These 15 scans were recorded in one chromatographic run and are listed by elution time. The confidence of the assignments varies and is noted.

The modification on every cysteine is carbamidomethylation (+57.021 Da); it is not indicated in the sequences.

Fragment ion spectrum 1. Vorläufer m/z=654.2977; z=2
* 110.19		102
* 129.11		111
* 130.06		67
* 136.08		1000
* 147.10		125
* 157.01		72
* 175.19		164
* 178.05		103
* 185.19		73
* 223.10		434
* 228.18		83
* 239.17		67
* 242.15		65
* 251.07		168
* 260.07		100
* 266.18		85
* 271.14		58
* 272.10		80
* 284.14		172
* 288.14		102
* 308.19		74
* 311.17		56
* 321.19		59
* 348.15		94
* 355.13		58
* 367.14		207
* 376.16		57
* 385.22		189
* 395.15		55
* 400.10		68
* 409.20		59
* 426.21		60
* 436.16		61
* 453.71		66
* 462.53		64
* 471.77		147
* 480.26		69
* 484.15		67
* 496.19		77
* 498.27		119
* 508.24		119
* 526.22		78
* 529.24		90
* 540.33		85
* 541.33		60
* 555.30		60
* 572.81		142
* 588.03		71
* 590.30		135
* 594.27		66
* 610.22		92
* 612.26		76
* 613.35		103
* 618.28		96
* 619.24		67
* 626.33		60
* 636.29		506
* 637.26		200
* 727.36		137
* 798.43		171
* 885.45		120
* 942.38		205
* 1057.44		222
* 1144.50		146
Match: YSDGSANN[Deamidated]LTHK
Posterior probability: 0.55
Other possibilities: YSDGSAN[Deamidated]NLTHK [0.45]
Precursor neutral mass: 1306.581 Da
Peak identities under the best match:
110.19 imm(H)
129.11 y1-H2O
147.10 y1
223.10 a2
251.07 b2
266.18 y2-H2O
284.14 y2
348.15 b3-H2O
355.13 y6-H2O^2
367.14 y3-H2O
385.22 y3
395.15 a4
471.77 y9^2
480.26 y4-H2O
498.27 y4
529.24 y10^2
613.35 y5
727.36 y6
798.43 y7
885.45 y8
942.38 y9
1057.44 y10
1144.50 y11

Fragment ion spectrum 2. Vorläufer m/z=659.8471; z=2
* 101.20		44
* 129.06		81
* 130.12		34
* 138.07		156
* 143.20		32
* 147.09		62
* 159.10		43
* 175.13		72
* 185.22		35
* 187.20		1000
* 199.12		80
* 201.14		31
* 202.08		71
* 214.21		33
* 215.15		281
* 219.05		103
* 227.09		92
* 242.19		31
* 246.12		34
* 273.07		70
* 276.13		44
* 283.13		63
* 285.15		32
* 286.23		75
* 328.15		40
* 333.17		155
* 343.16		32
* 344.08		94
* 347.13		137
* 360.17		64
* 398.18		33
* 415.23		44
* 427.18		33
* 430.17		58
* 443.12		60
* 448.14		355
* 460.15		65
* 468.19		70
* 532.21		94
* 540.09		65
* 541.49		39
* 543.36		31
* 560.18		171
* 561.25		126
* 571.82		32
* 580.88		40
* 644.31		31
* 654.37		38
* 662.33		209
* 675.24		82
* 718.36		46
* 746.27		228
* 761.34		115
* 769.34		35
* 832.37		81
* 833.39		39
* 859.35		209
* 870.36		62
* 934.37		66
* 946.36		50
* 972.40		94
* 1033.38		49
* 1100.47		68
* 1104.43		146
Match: TIASNAVTIN[Deamidated]GEK
Posterior probability: 0.99
Other possibilities: nothing close
Modifications: deamidation on N10 | Elemental formula: C55H95N15O22 | Calculated monoisotopic mass: 1317.6776 Da | Backbone bonds with an ion: 11 of 12 | Precursor neutral mass: 1317.680 Da
Peak identities:
129.06 y1-H2O
147.09 y1
187.20 a2
215.15 b2
276.13 y2
286.23 b3
333.17 y3
430.17 y4-H2O
448.14 y4
561.25 y5
644.31 y6-H2O
662.33 y6
761.34 y7
832.37 y8
833.39 y8 M+1
946.36 y9
1033.38 y10
1104.43 y11

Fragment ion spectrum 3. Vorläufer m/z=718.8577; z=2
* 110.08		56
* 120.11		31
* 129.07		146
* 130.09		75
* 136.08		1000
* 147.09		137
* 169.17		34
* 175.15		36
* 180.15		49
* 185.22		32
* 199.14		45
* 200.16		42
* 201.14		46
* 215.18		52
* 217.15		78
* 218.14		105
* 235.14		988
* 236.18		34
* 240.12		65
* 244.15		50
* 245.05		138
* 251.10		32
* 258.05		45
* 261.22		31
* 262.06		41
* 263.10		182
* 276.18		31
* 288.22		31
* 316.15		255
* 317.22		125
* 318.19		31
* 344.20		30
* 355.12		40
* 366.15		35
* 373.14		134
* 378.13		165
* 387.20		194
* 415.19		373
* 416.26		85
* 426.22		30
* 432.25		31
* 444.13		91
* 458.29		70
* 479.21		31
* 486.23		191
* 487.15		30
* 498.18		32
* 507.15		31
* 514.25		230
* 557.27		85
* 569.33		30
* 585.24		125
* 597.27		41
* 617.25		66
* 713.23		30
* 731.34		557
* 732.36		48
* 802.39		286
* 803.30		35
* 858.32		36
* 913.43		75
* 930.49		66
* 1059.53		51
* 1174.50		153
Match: YVDEQAPW[Dioxidation]VVAK
Posterior probability: 0.90
Other possibilities: nothing close
Modifications: dioxidation on W8 | Elemental formula: C66H97N15O21 | Calculated monoisotopic mass: 1435.6983 Da | Backbone bonds with an ion: 10 of 11 | Precursor neutral mass: 1435.701 Da
Peak identities:
129.07 y1-H2O
147.09 y1
201.14 y2-NH3
218.14 y2
235.14 a2
245.05 b2-H2O
263.10 b2
317.22 y3
366.15 y6^2
378.13 b3
416.26 y4
479.21 a4
507.15 b4
731.34 y6
732.36 y6 M+1
802.39 y7
803.30 b7
913.43 y8-NH3
930.49 y8
1059.53 y9
1174.50 y10

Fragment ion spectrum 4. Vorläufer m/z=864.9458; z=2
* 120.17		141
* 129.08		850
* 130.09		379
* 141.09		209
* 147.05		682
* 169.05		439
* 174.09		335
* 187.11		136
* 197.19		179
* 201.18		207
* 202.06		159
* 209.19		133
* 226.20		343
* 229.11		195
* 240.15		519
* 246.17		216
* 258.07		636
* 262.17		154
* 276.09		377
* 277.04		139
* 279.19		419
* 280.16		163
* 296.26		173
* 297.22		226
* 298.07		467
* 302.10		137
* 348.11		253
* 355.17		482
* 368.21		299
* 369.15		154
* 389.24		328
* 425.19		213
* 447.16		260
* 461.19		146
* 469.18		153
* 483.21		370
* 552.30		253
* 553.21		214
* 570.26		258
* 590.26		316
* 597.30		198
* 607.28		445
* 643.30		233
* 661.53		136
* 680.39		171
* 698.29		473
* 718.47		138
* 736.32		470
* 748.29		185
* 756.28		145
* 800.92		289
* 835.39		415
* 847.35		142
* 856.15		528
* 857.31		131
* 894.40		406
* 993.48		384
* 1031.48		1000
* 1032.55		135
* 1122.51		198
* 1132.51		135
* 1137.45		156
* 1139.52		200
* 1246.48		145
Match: KPAADNTPVVEW[Dioxidation]LEK
Posterior probability: 0.90
Other possibilities: nothing close
Modifications: dioxidation on W12 | Elemental formula: C77H121N19O26 | Calculated monoisotopic mass: 1727.8730 Da | Backbone bonds with an ion: 13 of 14 | Protein: Uncharacterized protein (SPN3US_0060, G5DEF3) | Protein positions: 139-153 | Precursor neutral mass: 1727.877 Da
Peak identities:
129.08 y1-H2O
147.05 y1
209.19 b2-NH3
226.20 b2
258.07 y2-H2O
276.09 y2
279.19 b3-H2O
297.22 b3
368.21 b4
389.24 y3
483.21 b5
590.26 y4-NH3
597.30 b6
607.28 y4
680.39 b7-H2O
698.29 b7
736.32 y5
800.92 y14^2
835.39 y6
856.15 p-H2O^2
894.40 b9
993.48 b10
1031.48 y8
1032.55 y8 M+1
1122.51 b11
1132.51 y9
1246.48 y10

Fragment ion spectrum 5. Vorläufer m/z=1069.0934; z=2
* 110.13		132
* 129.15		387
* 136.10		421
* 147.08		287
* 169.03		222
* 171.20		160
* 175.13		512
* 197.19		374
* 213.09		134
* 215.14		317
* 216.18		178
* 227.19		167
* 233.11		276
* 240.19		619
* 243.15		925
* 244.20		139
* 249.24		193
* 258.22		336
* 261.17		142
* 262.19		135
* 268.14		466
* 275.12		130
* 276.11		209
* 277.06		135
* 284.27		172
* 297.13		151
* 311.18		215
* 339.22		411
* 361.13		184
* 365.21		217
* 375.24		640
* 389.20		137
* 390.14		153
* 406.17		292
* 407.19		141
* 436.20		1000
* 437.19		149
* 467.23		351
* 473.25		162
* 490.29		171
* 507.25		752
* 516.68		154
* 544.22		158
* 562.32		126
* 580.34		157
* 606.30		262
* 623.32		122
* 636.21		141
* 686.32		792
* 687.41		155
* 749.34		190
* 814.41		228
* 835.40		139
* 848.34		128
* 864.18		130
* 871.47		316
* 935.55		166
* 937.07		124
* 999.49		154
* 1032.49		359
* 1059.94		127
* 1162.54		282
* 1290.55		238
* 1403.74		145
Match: [Delta:H(2)C(2)]-IGAPAAVQIQYQGKPVDLSR
Posterior probability: 0.90
Other possibilities: nothing close
Modifications: an acetaldehyde adduct on the N-terminus | Calculated monoisotopic mass: 2136.1691 Da | Backbone bonds with an ion: 16 of 19 | Precursor neutral mass: 2136.172 Da
Peak identities:
136.10 imm(Y)
169.03 a2
175.13 y1
197.19 b2
240.19 a3
268.14 b3
365.21 b4
375.24 y3
436.20 b5
437.19 b5 M+1
473.25 y4-NH3
490.29 y4
507.25 b6
606.30 b7
686.32 y6
687.41 y6 M+1
814.41 y7
871.47 y8
935.55 y17^2
999.49 y9
1059.94 p-H2O^2
1162.54 y10
1290.55 y11
1403.74 y12

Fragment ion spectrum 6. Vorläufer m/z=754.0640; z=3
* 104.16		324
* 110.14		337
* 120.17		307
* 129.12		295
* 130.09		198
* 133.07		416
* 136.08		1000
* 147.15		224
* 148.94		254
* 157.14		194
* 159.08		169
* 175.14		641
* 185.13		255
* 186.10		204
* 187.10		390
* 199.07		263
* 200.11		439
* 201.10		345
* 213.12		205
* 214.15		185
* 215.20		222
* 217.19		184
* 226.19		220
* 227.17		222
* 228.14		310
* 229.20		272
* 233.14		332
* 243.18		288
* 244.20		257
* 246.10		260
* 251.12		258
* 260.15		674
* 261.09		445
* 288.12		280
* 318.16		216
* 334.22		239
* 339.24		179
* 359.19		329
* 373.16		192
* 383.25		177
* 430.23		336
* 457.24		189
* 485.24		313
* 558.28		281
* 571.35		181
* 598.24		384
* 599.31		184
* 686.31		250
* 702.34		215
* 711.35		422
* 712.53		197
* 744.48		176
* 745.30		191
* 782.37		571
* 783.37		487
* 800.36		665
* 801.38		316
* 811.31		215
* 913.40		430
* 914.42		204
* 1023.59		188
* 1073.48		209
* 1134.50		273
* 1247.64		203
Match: SLFHLIAPSGYCINQQAALR as its M+1 isotope
Posterior probability: 0.99
Other possibilities: nothing close
Modifications: only the fixed ones | Elemental formula: C101H159N29O28S | Calculated monoisotopic mass: 2258.1630 Da | Backbone bonds with an ion: 14 of 19 | Precursor neutral mass: 2259.170 Da (M+1 peak)
Peak identities:
110.14 imm(H)
120.17 imm(F)
136.08 imm(Y)
157.14 y1-H2O
175.14 y1
243.18 b4^2
288.12 y2
359.19 y3
430.23 y4
457.24 a4 or y8^2
485.24 b4
558.28 y5
598.24 b5
599.31 b5 M+1
686.31 y6
711.35 b6
712.53 b6 M+1
782.37 b7
800.36 y7
801.38 y7 M+1
913.40 y8
914.42 y8 M+1
1023.59 b10
1073.48 y9

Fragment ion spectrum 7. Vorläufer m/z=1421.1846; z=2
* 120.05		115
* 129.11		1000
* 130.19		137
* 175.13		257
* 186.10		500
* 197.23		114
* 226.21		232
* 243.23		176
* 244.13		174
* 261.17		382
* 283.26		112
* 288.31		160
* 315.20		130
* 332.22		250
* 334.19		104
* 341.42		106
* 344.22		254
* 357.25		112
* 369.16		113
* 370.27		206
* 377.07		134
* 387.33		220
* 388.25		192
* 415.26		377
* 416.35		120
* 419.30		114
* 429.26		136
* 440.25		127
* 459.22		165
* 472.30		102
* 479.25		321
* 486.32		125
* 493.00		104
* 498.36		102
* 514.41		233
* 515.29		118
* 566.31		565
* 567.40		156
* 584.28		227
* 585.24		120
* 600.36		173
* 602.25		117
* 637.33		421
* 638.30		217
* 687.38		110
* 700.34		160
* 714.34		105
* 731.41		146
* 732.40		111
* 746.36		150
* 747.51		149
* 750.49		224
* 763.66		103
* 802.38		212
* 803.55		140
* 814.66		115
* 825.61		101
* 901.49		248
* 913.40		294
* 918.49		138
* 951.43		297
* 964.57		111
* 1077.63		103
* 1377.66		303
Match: DSGKPVFAVGENYSQGQYYLASFANK as its M+1 isotope
Posterior probability: 0.90
Other possibilities: nothing close
Modifications: none | Elemental formula: C129H186N32O41 | Calculated monoisotopic mass: 2839.3453 Da | Backbone bonds with an ion: 11 of 25 | Precursor neutral mass: 2840.355 Da (M+1 peak)
Peak identities:
120.05 imm(F)
129.11 y1-H2O
175.13 a2
243.23 y2-H2O
261.17 y2
315.20 y3-NH3
332.22 y3
370.27 b4-H2O
479.25 y4
566.31 y5
567.40 y5 M+1
584.28 b6
637.33 y6
638.30 y6 M+1
714.34 b7-NH3
731.41 b7
750.49 y7
802.38 b8
803.55 b8 M+1
901.49 b9
913.40 y8
964.57 b18^2

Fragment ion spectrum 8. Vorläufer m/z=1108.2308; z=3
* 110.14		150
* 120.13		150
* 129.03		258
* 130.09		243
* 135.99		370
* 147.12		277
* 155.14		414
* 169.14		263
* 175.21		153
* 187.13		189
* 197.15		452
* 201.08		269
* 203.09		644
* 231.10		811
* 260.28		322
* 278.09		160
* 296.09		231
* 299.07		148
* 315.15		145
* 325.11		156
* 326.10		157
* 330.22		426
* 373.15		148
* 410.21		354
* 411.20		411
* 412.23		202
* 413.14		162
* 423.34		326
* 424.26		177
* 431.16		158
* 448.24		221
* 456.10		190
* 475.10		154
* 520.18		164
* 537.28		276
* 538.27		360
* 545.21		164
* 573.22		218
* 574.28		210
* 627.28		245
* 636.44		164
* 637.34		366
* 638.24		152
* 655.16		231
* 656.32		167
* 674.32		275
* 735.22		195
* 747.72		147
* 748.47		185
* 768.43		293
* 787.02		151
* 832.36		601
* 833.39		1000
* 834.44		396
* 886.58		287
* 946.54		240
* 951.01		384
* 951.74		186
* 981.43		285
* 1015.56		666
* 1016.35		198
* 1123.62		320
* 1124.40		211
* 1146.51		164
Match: VMVTSHLGRPTEGEYNEEFSLLPVVN[Deamidated]YLK
Posterior probability: 0.80
Other possibilities: something unlisted [0.20]
Precursor neutral mass: 3321.671 Da
Peak identities:
110.14 imm(H)
120.13 imm(F)
135.99 imm(Y)
147.12 y1
203.09 a2
231.10 b2
260.28 y2
330.22 b3
423.34 y3
431.16 b4
538.27 y4
627.28 a6
637.34 y5
638.24 y5 M+1
768.43 b7
833.39 y7 or y14^2
886.58 b16^2
946.54 y8
951.01 b17^2
981.43 b9
1015.56 b18^2

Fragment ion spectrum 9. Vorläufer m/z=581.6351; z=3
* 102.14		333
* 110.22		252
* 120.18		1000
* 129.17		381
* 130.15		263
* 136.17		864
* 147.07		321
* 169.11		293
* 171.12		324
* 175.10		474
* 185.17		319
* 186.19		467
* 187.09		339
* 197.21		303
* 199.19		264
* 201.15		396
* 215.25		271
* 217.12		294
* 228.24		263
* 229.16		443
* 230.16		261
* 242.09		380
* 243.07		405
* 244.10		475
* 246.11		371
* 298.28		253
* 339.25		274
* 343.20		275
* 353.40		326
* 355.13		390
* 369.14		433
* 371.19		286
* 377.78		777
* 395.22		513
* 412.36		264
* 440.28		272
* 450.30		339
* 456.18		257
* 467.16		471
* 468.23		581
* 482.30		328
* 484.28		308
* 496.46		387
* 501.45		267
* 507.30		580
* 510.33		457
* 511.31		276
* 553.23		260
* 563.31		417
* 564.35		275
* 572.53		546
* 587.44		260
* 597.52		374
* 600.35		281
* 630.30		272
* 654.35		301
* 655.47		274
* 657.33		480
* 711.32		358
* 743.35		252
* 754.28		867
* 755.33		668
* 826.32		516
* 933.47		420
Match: QIEILYVEPFDGYR as its M+1 isotope
Posterior probability: 0.99
Other possibilities: nothing close
Modifications: none | Elemental formula: C82H120N18O24 | Calculated monoisotopic mass: 1740.8723 Da | Backbone bonds with an ion: 8 of 13 | Precursor neutral mass: 1741.883 Da (M+1 peak)
Peak identities:
120.18 imm(F)
136.17 imm(Y)
175.10 y1
242.09 b2
343.20 a3
371.19 b3
395.22 y3
484.28 b4
510.33 y4
630.30 y10^2
657.33 y5
743.35 b6-NH3
754.28 y6

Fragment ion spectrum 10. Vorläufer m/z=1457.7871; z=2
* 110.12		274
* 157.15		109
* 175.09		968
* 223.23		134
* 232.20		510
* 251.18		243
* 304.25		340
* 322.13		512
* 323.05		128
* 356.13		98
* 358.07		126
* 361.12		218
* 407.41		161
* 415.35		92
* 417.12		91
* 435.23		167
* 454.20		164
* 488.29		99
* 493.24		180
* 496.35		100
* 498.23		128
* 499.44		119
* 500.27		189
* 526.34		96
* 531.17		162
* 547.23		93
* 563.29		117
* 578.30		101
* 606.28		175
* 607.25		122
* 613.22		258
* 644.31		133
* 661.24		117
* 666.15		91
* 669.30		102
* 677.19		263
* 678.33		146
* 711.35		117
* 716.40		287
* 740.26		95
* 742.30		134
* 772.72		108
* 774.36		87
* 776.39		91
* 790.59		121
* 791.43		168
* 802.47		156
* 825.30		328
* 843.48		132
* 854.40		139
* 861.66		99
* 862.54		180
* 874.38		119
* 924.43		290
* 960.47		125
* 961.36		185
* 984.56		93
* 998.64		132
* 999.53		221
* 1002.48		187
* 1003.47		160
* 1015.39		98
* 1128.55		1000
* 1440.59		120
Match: SPHIQNLAVGGVANPINLDSIGTLNLER as its M+2 isotope
Posterior probability: 0.90
Other possibilities: SPHIQN[Deamidated]LAVGGVANPINLDSIGTLNLER as its M+1 isotope [0.05]
Modifications: none | Elemental formula: C126H210N38O41 | Calculated monoisotopic mass: 2911.5516 Da | Backbone bonds with an ion: 11 of 27 | Precursor neutral mass: 2913.560 Da (M+2 peak)
Peak identities under the best match:
110.12 imm(H)
157.15 a2 or y1-H2O
175.09 y1
304.25 y2
322.13 b3
417.12 y3 or b4-H2O
435.23 b4
531.17 y4
563.29 b5
644.31 y5
677.19 b6
678.33 b6 M+1
802.47 y7
843.48 b8-H2O
960.47 b9
984.56 y9-H2O
999.53 b10-H2O
1002.48 y9

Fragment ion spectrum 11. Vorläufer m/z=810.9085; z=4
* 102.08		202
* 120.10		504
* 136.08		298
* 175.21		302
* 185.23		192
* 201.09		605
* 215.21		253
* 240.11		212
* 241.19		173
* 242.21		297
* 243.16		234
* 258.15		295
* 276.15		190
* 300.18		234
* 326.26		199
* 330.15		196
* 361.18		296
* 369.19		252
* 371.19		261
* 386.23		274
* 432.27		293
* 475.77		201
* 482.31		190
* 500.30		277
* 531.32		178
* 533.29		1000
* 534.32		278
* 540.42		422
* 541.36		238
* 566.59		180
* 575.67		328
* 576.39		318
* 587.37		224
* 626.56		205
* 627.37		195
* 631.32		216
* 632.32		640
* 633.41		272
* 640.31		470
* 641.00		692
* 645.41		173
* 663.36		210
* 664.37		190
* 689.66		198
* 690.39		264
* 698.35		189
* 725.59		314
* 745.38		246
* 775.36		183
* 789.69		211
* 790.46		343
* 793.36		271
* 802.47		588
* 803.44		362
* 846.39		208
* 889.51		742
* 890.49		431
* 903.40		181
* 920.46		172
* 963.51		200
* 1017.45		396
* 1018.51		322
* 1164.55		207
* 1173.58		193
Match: [Acetyl]-KHEIISEAEAEVAEIQEQFQSGLVTAGER
Posterior probability: 0.70
Other possibilities: something unlisted [0.30]
Precursor neutral mass: 3239.605 Da
Peak identities:
120.10 imm(F)
175.21 y1
361.18 y3
432.27 y4
475.77 b8^2
533.29 y5
534.32 y5 M+1
540.42 b9^2
575.67 b10^2
632.32 y6
633.41 y6 M+1
640.31 b11^2
645.41 b5-H2O
663.36 b5
725.59 b13^2
745.38 y7
775.36 y14^2
802.47 y8
803.44 y8 M+1
846.39 b15^2
889.51 y9
890.49 y9 M+1
1017.45 y10
1018.51 y10 M+1
1164.55 y11

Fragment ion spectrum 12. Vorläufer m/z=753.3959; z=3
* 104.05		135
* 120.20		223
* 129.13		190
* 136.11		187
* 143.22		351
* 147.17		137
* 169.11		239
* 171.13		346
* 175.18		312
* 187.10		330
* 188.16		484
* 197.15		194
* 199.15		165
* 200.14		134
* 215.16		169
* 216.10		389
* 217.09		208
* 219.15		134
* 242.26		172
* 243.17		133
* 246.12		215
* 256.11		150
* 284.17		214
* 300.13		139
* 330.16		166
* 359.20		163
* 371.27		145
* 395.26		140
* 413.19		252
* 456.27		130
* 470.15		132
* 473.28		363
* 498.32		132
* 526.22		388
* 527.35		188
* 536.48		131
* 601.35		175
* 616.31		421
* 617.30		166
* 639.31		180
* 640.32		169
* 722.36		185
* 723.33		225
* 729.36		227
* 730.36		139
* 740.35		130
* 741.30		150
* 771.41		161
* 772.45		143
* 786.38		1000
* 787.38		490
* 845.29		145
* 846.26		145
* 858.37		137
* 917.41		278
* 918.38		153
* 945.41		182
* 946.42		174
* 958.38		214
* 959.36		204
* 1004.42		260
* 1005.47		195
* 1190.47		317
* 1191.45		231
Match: NTPVSELITLGESMGLE[Methyl]NLAR
Posterior probability: 0.90
Other possibilities: nothing close
Modifications: methylation on E17 | Elemental formula: C96H164N26O34S | Calculated monoisotopic mass: 2257.1624 Da | Backbone bonds with an ion: 12 of 20 | Precursor neutral mass: 2257.166 Da
Peak identities:
104.05 imm(M)
175.18 y1
188.16 a2
216.10 b2
246.12 y2
359.20 y3
473.28 y4
616.31 y5
617.30 y5 M+1
723.33 b7-H2O
729.36 y6
730.36 y6 M+1
741.30 b7
786.38 y7
787.38 y7 M+1
917.41 y8
918.38 y8 M+1
1004.42 y9
1005.47 y9 M+1
1190.47 y11
1191.45 y11 M+1

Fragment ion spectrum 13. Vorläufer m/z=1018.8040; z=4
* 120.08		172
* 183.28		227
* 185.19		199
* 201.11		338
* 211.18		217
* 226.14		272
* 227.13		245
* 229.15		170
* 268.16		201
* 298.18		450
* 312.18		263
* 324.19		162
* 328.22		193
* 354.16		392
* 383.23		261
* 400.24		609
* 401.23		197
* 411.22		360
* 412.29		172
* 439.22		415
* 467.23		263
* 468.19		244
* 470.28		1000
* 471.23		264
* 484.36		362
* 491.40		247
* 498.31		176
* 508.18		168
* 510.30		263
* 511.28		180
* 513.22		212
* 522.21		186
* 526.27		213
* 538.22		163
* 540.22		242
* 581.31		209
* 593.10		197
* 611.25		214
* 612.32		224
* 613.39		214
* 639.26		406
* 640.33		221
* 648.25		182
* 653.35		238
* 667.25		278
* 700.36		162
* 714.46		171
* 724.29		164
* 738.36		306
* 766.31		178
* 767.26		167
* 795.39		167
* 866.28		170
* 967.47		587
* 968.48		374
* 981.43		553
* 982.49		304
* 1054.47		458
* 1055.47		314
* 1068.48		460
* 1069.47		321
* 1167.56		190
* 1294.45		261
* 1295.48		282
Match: EVPEAIVGAGTVLNPQQLAEVTEAGAQFAISPGLTE[Methyl]PLLK
Posterior probability: 0.15
Other possibilities: EVPEAIVGAGTVLNPQQLAE[Methyl]VTEAGAQFAISPGLTEPLLK [0.10]; EVPEAIVGAGTVLNPQQLAEVTE[Methyl]AGAQFAISPGLTEPLLK [0.10]; something unlisted [0.65]
Precursor neutral mass: 4071.187 Da
Peak identities under the best match:
120.08 imm(F)
201.11 a2
229.15 b2
298.18 a3
470.28 y4
471.23 y4 M+1
491.40 y9^2
508.18 b5-H2O
526.27 b5
611.25 a6
639.26 b6
640.33 b6 M+1
700.36 y13^2
714.46 y6
738.36 b7
795.39 b8
866.28 b9
981.43 y9
982.49 y9 M+1
1068.48 y10
1069.47 y10 M+1

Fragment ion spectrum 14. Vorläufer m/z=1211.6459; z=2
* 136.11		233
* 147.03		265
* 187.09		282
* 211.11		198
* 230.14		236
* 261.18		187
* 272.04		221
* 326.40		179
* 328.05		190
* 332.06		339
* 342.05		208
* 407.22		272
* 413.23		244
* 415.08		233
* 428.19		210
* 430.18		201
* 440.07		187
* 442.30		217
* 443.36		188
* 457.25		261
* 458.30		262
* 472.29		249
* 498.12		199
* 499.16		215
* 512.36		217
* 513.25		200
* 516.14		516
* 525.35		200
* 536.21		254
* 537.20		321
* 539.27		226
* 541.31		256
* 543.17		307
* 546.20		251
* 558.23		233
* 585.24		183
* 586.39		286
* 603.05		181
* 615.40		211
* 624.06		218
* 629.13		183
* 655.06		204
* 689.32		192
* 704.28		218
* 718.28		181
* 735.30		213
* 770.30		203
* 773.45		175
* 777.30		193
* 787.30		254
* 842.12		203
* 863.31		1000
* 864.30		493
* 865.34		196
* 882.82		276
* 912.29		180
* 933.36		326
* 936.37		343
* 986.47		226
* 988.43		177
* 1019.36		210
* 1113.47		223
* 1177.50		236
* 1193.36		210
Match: AITDDIASLSSVAQIDYDGIILK as its M+1 isotope
Posterior probability: 0.50
Other possibilities: something unlisted [0.50]
Precursor neutral mass: 2421.277 Da (M+1 peak)
Peak identities:
136.11 imm(Y)
147.03 y1
498.12 b5-H2O
516.14 b5
525.35 y5-H2O
543.17 y5
629.13 b6
787.30 b8
936.37 y8
1177.50 y10

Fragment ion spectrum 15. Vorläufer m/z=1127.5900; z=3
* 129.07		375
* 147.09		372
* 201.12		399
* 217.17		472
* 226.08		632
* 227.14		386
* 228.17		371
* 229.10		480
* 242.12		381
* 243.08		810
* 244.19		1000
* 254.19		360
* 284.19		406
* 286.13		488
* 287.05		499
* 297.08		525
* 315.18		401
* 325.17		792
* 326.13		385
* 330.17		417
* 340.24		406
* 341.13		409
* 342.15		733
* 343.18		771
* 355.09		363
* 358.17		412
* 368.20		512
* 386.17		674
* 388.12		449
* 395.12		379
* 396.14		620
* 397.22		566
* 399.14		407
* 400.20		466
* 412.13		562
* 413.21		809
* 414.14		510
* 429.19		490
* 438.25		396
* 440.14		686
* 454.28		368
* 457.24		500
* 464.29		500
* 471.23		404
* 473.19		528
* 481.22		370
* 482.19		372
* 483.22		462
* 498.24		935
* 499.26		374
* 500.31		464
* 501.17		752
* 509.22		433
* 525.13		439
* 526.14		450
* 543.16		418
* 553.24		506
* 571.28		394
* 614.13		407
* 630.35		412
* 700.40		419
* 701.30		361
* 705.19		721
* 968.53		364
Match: SELVAAMGEENQTLNLAAQPPAVVLMAGLQGAGK as its M+2 isotope
Posterior probability: 0.85
Other possibilities: something unlisted [0.15]
Modifications: none | Elemental formula: C145H244N40O48S2 | Calculated monoisotopic mass: 3377.7323 Da | Backbone bonds with an ion: 7 of 33 | Precursor neutral mass: 3379.748 Da (M+2 peak)
Peak identities:
147.09 y1
217.17 b2
330.17 b3
429.19 b4
500.31 b5
571.28 b6
630.35 y7

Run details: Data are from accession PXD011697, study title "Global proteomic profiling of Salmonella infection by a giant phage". Sampled organism(s): Salmonella phage SPN3US. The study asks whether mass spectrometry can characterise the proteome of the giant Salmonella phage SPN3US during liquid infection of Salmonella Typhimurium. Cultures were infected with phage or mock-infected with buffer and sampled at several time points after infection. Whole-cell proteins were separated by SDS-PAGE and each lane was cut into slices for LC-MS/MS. Recorded for this sample: material: cells; medium: M9CA medium with glucose. The digestion used trypsin. MS/MS acquired on Orbitrap Fusion Lumos. MS2 resolution: low (0.5 m/z tolerance).